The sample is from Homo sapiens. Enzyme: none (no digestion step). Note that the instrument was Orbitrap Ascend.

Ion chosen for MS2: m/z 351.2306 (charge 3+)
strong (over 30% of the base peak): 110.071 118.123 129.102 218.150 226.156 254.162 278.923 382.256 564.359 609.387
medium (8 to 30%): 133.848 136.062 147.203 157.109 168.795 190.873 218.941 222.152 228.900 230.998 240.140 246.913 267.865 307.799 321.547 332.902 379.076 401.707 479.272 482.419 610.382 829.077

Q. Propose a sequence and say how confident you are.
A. RPKLNPKKA - probable, 95%

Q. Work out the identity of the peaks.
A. 218.150 = y2 | 222.152 = y4^2 | 254.162 = b2 | 382.256 = b3 | 609.387 = b5

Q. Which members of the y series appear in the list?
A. y2 and y4.